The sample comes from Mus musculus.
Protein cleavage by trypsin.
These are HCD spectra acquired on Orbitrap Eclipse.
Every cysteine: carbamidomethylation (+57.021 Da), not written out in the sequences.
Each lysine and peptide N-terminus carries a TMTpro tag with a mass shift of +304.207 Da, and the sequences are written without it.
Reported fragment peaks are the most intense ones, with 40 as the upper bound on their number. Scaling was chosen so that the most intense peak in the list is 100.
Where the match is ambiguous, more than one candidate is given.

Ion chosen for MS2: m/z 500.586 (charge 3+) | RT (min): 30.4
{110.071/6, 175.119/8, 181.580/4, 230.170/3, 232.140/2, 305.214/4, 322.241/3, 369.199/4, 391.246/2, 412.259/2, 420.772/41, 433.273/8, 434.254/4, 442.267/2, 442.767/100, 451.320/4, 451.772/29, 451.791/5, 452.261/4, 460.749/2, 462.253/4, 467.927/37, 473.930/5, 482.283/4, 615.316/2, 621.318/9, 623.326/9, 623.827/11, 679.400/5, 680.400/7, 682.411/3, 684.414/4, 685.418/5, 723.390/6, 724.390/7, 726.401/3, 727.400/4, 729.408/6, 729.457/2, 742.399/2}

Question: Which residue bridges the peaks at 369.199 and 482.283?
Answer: Observed difference: 113.084. Matching residue: leucine or isoleucine (L/I). Residue mass: 113.084.

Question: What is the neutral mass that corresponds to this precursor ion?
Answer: 1498.736 Da, i.e. (m/z − 1.00728) × 3.

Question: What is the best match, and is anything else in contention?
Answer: {"FS[Phospho]RNEIHGR": "99%"}

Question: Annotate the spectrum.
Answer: y(1) at 175.119; y(2) at 232.140; y(3) at 369.199; y(4) at 482.283; b(5)-H3PO4^2+ at 460.749; parent-H3PO4^3+ at 467.927; immonium H at 110.071; tag ion at 305.214